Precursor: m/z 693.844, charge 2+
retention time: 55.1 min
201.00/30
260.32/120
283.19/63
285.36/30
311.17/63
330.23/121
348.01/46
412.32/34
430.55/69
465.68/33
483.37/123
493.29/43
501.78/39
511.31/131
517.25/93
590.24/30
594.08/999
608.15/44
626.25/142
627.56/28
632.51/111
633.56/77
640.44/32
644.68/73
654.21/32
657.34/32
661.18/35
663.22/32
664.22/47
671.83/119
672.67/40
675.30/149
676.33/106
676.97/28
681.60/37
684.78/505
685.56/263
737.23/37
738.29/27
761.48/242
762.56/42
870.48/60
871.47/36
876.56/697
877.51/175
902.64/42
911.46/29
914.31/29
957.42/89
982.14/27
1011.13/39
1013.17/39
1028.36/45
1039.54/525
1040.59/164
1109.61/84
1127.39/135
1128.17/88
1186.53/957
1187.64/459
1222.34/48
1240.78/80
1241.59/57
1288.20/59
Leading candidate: VTFYDEDSAVLK (0.99)
PTMs: none
Elemental formula: C63H95N13O22
Calculated mass: 1385.6715 Da
Bonds covered: 10 of 11
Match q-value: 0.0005
Source protein: Listeria/Bacterioides repeat-containing protein (SAMN02745229_03511, A0A1M6DFM6)
Measured neutral mass: 1385.673 Da
Matched peaks:
* 594.08 = y10^2
* 1186.53 = y10
* 876.56 = y8
* 1039.54 = y9
* 684.78 = precursor-H2O^2
* 1187.64 = y10+i
* 761.48 = y7
* 877.51 = y8+i
* 1040.59 = y9+i
* 626.25 = b5
* 1127.39 = b10
* 511.31 = b4
* 483.37 = a4
* 330.23 = b3-H2O
* 260.32 = y2
* 632.51 = y6
* 517.25 = y5
* 957.42 = b8
* 1109.61 = b10-H2O
* 1240.78 = b11
* 870.48 = b7
* 1241.59 = b11+i
* 1028.36 = b9
* 493.29 = b4-H2O
* 762.56 = y7+i
* 737.23 = b6-H2O
* 871.47 = b7+i
* 412.32 = y4-H2O
* 201.00 = b2

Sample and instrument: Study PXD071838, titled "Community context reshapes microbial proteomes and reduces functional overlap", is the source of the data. Seven gut bacterial species were grown in YCFA medium with wheat straw fiber or fructose as single cultures, pairwise cultures and four-member consortia to test how community partners reshape each species' proteome. Cell pellets and culture supernatants were profiled by GeLC-MS/MS or fractionated shotgun proteomics. Proteins were proteolysed with trypsin. The method of fragmentation was CID. Fragment masses are of low resolution, good to about 0.5 m/z.